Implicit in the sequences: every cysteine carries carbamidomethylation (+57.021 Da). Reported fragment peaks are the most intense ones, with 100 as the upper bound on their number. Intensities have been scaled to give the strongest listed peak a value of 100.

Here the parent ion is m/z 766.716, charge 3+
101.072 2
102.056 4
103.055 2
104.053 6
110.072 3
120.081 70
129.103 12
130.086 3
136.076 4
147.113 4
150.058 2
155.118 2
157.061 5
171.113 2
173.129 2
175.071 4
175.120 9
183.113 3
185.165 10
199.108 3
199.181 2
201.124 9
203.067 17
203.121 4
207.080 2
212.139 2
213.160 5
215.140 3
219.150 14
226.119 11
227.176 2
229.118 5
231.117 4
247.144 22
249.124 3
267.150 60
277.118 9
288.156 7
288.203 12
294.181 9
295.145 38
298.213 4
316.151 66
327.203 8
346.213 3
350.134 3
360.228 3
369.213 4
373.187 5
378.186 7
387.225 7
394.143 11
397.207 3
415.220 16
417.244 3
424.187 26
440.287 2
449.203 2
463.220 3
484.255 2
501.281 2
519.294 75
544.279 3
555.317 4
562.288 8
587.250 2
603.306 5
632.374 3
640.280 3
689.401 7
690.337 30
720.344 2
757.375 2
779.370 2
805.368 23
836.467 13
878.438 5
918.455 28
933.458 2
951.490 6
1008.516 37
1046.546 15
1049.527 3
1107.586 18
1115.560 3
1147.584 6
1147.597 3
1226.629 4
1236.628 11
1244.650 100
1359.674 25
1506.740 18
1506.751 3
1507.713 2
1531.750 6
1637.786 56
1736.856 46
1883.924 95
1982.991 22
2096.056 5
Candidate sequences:
* SDLVFVMFDPTKLDSGEELR, secure, 99%
Mods: none
Intensity explained: 65%
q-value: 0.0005
Protein: Sarcoplasmic reticulum glycoprotein, putative (Tb04.1H19.730, Q584E9)
Protein positions: 186-205
Organism: Trypanosoma brucei
Order taken from the database: S1-D2, G16-E17
Matched peaks: 175.120: y1 +R, 288.203: y2 +L, 417.244: y3 +E, 603.306: y5 +GE, 690.337: y6 +S, 805.368: y7 +D, 918.455: y8 +L, 1046.546: y9 +K, 1147.597: y10 +T, 1244.650: y11 +P, 1359.674: y12 +D, 1506.740: y13 +F, 1637.786: y14 +M, 1736.856: y15 +V, 1883.924: y16 +F, 1982.991: y17 +V, 2096.056: y18 +L, 203.067: b2 +SD, 316.151: b3 +L, 415.220: b4 +V, 562.288: b5 +F, 1226.629: y11-18, 933.458: y16-18^2, 397.207: b4-18, 544.279: b5-18, 175.071: a2, 288.156: a3, 387.225: a4, 171.113: int. PT-28, 185.165: int. LV-28, 199.108: int. PT, 201.124: int. DL-28, 203.121: int. VM-28, 213.160: int. LV, 219.150: int. VF-28, 229.118: int. DL, 231.117: int. VM, 247.144: int. VF, 327.203: int. PTK, 346.213: int. VFV, 360.228: int. LVF, 378.186: int. FVM, 394.143: int. MFD, 440.287: int. PTKL, 555.317: int. PTKLD, 102.056: immonium E, 104.053: immonium M, 120.081: immonium F

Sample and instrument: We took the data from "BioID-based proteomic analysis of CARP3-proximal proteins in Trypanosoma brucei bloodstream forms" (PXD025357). Sample organism: Trypanosoma brucei. Conditions of this sample: material: cells; time: bloodstream form. Cleavage enzyme: trypsin. The instrument in this experiment was Q Exactive. Fragment m/z values are singly charged equivalents where a charge could be assigned, and as recorded otherwise.